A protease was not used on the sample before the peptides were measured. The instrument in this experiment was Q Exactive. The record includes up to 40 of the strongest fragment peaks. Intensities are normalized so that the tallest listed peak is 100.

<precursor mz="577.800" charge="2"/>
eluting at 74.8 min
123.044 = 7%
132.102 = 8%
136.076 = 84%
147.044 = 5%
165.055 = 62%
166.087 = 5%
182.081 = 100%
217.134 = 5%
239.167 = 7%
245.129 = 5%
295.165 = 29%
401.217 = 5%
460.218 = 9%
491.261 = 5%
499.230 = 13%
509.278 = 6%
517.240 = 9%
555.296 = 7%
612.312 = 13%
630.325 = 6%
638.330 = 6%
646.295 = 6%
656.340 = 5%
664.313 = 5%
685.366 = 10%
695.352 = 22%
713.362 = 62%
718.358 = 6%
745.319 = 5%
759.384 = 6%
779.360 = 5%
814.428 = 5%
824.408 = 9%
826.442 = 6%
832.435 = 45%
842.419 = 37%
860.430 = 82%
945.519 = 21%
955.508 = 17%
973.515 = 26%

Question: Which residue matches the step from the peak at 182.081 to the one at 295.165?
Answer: A gap of 113.084 fits leucine or isoleucine (L/I), residue mass 113.084.

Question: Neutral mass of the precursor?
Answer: Mass (neutral) 1153.585 Da, computed as (m/z − 1.00728) × 2.

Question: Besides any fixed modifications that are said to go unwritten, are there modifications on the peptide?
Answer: No modification to report.

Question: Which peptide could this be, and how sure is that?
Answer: FPVGPGTGFLY
How sure: confident

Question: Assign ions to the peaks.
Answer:
136.076,imm(Y)
182.081,y1
217.134,a2
245.129,b2
295.165,y2
401.217,b4
460.218,internal PGTGF
555.296,b6
638.330,b7-H2O
656.340,b7
685.366,a8
695.352,b8-H2O
713.362,b8
832.435,a9
842.419,b9-H2O
860.430,b9
945.519,a10
955.508,b10-H2O
973.515,b10